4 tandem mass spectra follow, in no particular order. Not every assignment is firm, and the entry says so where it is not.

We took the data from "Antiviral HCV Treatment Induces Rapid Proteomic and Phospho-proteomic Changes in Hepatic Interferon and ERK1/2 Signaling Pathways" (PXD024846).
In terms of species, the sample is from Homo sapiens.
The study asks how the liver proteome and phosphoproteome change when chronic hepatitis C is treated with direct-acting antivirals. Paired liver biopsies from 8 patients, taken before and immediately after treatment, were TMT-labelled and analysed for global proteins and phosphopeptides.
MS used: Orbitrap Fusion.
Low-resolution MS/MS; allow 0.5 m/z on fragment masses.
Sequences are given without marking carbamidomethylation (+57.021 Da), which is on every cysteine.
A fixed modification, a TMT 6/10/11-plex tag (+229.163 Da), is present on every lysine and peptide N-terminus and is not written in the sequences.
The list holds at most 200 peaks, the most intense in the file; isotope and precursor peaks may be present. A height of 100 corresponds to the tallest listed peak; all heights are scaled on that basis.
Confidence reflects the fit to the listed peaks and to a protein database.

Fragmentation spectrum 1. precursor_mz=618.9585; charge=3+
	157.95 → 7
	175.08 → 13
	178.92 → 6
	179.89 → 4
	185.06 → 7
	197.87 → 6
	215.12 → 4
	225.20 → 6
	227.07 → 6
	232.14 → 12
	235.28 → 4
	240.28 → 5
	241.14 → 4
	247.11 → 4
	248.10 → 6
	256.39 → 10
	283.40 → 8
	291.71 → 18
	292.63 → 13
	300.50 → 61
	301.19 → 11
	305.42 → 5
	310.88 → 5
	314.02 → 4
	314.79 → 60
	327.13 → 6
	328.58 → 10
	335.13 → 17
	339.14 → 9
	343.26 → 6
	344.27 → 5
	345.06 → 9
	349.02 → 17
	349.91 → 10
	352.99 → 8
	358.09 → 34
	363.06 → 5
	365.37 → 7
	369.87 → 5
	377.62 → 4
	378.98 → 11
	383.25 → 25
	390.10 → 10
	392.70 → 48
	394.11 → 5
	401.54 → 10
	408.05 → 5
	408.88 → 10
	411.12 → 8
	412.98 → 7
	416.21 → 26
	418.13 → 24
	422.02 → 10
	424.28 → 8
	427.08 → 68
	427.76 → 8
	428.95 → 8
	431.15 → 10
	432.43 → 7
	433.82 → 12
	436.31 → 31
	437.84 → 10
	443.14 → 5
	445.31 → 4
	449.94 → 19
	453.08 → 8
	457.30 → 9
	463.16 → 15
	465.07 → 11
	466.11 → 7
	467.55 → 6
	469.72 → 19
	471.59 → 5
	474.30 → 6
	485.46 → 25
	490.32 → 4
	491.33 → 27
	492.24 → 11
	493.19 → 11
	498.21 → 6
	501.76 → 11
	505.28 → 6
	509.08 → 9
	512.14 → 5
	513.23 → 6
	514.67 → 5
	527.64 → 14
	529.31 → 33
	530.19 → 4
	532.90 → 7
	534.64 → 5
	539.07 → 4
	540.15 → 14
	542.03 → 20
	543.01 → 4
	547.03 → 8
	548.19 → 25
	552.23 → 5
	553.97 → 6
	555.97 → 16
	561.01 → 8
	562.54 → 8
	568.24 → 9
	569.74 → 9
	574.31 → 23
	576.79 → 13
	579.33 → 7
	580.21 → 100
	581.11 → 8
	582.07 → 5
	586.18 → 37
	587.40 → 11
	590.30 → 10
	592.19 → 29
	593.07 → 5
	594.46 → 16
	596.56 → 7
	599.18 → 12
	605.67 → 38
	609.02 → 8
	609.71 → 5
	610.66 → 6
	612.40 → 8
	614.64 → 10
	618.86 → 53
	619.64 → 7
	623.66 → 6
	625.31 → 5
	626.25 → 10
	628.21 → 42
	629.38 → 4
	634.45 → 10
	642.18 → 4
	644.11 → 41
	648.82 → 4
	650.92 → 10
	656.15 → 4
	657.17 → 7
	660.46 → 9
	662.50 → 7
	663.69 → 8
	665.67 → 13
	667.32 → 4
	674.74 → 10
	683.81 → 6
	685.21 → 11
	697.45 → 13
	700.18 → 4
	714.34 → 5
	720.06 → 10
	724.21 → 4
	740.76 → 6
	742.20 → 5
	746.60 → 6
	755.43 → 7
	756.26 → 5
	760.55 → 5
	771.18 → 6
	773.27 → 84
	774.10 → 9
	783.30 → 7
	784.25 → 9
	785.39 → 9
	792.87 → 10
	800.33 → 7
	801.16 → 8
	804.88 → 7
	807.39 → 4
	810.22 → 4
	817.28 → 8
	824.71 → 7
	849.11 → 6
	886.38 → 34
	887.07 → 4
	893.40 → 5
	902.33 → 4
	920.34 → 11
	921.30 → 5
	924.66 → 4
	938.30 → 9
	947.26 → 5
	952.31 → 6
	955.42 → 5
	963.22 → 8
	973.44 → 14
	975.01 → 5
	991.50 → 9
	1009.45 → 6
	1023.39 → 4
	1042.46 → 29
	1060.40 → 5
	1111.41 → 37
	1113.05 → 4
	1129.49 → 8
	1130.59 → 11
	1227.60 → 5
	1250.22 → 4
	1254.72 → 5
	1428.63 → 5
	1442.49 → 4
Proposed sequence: CTHSS[+79.9663]SIEDLALGR 0.60 / CTHSSS[+79.9663]IEDLALGR 0.30 / CTHS[+79.9663]SSIEDLALGR 0.10
The doubt is over which residue is modified.
Annotated peaks for the first candidate:
* 175.08 = y1
* 232.14 = y2
* 314.79 = b3++
* 327.13 = y3-H2O
* 345.06 = y3
* 358.09 = b4++
* 390.10 = b1
* 392.70 = b5-H3PO4++
* 416.21 = y4
* 436.31 = b6-H3PO4++
* 463.16 = a2
* 529.31 = y5
* 530.19 = y5 M+1
* 586.18 = precursor-H3PO4+++
* 614.64 = b9-H3PO4++ or y11++
* 626.25 = y6-H2O
* 628.21 = b3
* 629.38 = b3 M+1
* 644.11 = y6
* 663.69 = b9++
* 773.27 = y7
* 774.10 = y7 M+1
* 784.25 = b5-H3PO4
* 886.38 = y8
* 973.44 = y9
* 1042.46 = y10-H3PO4
* 1129.49 = y11-H3PO4

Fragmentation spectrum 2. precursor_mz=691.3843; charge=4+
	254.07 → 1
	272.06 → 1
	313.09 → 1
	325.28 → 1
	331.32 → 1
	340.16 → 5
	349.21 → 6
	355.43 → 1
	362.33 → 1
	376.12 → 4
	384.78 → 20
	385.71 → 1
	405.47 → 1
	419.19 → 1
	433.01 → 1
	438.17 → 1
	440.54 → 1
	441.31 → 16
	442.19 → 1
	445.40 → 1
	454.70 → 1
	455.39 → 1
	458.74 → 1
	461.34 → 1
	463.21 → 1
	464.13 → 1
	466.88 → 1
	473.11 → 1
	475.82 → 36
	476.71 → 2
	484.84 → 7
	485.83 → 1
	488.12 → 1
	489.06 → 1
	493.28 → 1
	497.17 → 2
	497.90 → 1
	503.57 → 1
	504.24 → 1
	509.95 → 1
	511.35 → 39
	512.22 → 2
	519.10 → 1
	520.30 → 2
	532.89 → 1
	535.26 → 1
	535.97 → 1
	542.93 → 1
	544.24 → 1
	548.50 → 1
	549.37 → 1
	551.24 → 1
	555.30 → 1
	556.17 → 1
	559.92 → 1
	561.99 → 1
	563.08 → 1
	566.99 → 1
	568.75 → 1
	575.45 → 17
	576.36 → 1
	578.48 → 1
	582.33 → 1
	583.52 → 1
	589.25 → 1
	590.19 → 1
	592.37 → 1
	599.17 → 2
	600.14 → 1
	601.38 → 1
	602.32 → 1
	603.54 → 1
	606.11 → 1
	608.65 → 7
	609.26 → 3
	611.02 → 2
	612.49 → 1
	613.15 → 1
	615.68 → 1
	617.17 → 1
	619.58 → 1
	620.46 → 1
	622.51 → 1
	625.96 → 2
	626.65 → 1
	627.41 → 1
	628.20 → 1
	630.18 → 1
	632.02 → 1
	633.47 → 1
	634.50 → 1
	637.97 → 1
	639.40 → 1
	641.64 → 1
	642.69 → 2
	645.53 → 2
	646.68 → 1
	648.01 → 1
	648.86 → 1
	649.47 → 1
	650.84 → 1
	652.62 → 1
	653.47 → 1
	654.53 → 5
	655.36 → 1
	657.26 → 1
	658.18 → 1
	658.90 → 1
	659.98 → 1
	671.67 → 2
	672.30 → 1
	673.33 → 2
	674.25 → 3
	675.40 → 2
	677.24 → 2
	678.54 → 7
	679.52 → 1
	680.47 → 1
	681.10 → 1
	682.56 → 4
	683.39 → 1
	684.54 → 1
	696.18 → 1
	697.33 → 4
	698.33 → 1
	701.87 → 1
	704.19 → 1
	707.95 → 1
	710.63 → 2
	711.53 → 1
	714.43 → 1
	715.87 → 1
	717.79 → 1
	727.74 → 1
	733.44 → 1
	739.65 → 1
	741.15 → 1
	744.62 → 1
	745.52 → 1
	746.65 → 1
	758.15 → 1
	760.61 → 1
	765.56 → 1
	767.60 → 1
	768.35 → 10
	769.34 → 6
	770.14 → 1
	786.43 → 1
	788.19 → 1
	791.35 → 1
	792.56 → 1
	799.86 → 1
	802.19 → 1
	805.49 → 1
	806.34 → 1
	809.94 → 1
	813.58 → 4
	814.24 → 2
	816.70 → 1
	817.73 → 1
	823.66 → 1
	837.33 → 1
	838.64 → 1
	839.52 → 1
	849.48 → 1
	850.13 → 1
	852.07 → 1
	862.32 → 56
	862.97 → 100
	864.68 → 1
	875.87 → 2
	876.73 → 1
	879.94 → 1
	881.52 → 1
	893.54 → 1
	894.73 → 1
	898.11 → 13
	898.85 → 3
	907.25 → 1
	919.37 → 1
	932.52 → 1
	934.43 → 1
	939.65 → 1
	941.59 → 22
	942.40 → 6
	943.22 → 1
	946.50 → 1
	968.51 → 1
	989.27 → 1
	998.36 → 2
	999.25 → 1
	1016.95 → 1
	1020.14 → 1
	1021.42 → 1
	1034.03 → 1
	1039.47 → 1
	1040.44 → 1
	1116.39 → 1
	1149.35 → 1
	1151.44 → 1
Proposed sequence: unknown

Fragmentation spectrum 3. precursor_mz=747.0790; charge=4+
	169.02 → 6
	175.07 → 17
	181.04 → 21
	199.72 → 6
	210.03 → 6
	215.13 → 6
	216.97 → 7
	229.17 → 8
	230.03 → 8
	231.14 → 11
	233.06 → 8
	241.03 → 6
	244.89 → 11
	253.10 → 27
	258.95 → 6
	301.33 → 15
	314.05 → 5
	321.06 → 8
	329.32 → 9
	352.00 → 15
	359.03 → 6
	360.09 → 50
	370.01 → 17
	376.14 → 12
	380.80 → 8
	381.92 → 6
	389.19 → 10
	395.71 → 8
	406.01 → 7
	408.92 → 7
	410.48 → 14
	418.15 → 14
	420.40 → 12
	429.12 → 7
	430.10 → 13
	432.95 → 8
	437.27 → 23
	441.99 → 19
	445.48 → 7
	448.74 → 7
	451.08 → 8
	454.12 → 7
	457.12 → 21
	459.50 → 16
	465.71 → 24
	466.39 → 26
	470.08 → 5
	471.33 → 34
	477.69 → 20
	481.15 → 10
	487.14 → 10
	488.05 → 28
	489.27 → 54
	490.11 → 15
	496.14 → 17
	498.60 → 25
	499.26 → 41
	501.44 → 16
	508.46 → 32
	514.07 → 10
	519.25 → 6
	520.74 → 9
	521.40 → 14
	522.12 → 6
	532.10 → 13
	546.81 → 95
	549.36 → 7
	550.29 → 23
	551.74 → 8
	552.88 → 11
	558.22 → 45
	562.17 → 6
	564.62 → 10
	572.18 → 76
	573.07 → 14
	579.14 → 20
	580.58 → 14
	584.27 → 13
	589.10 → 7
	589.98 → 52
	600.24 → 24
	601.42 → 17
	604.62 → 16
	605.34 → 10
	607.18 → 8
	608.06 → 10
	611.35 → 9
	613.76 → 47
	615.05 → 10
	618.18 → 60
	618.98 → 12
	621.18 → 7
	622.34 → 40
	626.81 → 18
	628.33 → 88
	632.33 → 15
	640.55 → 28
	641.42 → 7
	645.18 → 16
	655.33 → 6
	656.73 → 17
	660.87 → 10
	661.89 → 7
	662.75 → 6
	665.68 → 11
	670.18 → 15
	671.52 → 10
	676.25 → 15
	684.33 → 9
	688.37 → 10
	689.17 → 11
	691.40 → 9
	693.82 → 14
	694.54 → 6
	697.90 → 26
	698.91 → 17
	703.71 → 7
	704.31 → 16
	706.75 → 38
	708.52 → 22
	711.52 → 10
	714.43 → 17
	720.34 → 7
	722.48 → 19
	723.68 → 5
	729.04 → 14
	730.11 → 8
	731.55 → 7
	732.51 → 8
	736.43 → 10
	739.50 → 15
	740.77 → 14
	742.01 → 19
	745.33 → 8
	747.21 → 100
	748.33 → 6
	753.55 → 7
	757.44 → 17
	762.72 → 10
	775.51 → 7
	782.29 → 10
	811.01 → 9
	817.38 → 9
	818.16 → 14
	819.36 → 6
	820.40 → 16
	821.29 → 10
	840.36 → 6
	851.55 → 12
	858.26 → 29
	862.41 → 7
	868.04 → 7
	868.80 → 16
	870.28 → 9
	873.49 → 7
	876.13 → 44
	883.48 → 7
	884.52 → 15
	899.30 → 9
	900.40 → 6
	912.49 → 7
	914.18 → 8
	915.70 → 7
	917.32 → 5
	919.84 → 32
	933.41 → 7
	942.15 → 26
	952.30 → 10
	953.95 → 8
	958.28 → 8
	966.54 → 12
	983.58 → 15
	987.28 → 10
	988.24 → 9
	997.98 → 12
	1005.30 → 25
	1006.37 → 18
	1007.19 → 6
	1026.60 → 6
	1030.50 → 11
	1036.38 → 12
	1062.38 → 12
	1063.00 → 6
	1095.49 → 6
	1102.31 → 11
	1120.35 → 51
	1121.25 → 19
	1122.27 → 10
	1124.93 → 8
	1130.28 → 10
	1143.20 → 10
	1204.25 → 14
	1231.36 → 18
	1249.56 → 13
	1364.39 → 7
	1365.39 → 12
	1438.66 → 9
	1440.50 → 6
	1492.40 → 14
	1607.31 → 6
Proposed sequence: VTS[+79.9663]FRDLIHDQDEDEEEEEGQR 0.90 / VT[+79.9663]SFRDLIHDQDEDEEEEEGQR 0.10
The doubt is over which residue is modified.
Cleavages seen: 11 of 21
Order not shown by the fragments: V1-T2, S3-I8, H9-D10, G20-Q21
Annotated peaks for the first candidate:
* 175.07 = y1
* 360.09 = y3
* 430.10 = b2
* 489.27 = y4
* 490.11 = y4 M+1
* 499.26 = b3-H3PO4
* 508.46 = b6++ or b11-H3PO4+++
* 572.18 = b8-H3PO4++
* 579.14 = b3-H2O
* 589.98 = b13-H3PO4+++
* 618.18 = y5
* 621.18 = b8++
* 628.33 = b14-H3PO4+++
* 858.26 = y7-H2O
* 868.80 = b12++
* 876.13 = y7 or b19+++
* 884.52 = b13-H3PO4++
* 917.32 = b6-H3PO4
* 933.41 = b13++
* 987.28 = y8-H2O
* 1005.30 = y8
* 1030.50 = b7-H3PO4
* 1102.31 = y9-H2O
* 1120.35 = y9
* 1121.25 = y9 M+1
* 1231.36 = y10-H2O
* 1364.39 = y11
* 1492.40 = y12

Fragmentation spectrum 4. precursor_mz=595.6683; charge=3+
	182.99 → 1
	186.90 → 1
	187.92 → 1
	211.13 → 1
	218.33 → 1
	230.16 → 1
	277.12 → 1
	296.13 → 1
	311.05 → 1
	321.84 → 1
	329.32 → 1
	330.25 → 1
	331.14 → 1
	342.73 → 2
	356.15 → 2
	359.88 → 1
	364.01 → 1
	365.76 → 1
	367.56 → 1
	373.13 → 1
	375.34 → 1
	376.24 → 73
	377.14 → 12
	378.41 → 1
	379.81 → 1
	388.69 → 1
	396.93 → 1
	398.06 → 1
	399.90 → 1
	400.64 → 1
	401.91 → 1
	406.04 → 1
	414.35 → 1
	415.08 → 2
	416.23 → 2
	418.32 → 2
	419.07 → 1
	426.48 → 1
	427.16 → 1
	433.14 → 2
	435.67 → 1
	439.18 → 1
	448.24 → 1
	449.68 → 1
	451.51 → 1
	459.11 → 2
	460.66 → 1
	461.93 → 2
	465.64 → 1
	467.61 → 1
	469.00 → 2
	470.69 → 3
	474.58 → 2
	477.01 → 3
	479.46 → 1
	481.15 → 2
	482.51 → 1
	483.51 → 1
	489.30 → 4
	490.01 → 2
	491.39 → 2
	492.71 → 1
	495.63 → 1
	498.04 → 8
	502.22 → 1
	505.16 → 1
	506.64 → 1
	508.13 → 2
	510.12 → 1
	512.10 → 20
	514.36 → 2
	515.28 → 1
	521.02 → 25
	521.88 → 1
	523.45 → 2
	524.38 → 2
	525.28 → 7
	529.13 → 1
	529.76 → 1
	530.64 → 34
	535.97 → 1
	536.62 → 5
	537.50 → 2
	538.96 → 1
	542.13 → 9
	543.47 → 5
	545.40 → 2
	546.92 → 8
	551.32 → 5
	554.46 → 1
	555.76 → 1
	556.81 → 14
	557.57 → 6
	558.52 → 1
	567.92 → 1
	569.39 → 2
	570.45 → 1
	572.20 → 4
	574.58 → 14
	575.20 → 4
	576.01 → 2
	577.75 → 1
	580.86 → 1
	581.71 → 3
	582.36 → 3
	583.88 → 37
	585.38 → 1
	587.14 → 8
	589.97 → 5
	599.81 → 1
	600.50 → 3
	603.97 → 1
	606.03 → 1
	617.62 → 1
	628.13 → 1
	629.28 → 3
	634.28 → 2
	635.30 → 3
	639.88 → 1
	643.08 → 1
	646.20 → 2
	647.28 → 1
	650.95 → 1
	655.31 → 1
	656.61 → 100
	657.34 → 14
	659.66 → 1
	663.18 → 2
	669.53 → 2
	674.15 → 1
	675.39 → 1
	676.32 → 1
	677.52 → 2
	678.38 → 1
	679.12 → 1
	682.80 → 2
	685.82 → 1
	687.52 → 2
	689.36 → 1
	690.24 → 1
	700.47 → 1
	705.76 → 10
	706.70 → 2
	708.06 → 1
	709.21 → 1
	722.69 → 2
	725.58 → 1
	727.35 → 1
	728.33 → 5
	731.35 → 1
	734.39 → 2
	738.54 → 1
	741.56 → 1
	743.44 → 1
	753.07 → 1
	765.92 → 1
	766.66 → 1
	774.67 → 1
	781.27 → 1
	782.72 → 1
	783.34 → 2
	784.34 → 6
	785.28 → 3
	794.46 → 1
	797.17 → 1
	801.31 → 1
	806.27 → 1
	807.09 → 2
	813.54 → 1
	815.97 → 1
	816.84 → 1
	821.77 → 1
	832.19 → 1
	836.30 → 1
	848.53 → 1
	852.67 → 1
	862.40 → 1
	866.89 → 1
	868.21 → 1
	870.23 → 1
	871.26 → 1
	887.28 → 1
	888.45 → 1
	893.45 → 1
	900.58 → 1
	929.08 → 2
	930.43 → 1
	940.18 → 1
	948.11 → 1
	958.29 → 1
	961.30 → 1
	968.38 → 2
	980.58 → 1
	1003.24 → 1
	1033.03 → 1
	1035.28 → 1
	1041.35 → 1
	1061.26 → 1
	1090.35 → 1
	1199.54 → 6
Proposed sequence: NLNLVSS[+79.9663]TASIK 0.30 / NLNLVSSTAS[+79.9663]IK 0.30 / NLNLVS[+79.9663]STASIK 0.20 / NLNLVSST[+79.9663]ASIK 0.15
The doubt is over which residue is modified.
Annotated peaks for the first candidate:
* 376.24 = y1
* 377.14 = y1 M+1
* 489.30 = y2
* 521.02 = b8-H3PO4++
* 551.32 = y8++
* 556.81 = b9-H3PO4++
* 656.61 = b11-H3PO4++
* 705.76 = b11++
* 783.34 = b5